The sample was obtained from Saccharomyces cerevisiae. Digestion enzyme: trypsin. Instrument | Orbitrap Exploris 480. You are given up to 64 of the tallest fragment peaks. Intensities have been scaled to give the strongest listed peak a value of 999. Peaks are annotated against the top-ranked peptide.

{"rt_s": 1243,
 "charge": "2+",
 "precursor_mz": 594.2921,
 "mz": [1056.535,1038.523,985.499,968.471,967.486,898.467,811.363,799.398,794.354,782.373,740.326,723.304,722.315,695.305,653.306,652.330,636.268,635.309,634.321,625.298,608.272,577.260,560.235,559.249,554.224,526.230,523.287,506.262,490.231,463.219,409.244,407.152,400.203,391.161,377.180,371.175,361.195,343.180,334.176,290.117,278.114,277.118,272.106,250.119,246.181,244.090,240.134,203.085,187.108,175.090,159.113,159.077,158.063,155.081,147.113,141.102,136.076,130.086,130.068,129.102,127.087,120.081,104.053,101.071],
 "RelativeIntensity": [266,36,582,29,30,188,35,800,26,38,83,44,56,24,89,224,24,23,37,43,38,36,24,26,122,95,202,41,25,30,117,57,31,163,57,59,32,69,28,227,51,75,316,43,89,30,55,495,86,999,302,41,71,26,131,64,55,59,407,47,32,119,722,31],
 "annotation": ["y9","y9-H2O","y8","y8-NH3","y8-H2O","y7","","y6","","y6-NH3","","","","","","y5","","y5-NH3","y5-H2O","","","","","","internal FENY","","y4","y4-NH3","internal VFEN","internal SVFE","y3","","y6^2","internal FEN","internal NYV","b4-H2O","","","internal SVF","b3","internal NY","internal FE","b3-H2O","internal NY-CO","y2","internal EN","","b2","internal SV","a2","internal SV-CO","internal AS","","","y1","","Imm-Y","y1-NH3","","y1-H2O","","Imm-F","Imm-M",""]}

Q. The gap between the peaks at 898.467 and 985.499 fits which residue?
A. Here the gap is 87.032, a match for serine (S) with its residue mass of 87.032.

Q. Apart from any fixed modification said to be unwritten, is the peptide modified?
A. Negative.

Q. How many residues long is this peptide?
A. Number of residues: 10.

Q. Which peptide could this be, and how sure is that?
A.
1. MASVFENYVK [99%]

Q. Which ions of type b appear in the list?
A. b2 and b3.